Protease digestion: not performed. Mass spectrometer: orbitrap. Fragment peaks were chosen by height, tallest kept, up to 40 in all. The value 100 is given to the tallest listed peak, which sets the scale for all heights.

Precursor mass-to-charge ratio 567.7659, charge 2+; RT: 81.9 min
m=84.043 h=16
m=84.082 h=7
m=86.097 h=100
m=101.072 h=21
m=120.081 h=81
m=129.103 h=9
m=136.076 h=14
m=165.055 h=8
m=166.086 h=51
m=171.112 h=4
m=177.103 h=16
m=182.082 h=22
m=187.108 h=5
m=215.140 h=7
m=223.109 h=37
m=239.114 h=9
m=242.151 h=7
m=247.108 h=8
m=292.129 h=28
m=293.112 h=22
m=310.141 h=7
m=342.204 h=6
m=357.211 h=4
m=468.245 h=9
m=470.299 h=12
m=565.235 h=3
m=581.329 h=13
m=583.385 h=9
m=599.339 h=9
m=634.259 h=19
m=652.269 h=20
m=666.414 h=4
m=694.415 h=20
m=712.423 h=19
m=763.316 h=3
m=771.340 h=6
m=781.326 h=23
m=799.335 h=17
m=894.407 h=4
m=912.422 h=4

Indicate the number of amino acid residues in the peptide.
A total of 10 residues.

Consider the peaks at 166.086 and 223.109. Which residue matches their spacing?
The observed gap, 57.023, agrees with the residue mass of glycine (G), 57.021.

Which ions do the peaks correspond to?
mz,ion
166.086,y1
223.109,y2
239.114,b2
565.235,b5
652.269,b6
799.335,b7
912.422,b8
634.259,b6-H2O
781.326,b7-H2O
894.407,b8-H2O
771.340,a7
171.112,internal LG
86.097,Imm-L/I
120.081,Imm-F

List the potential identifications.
{"HTPDNSFLGF": 0.99}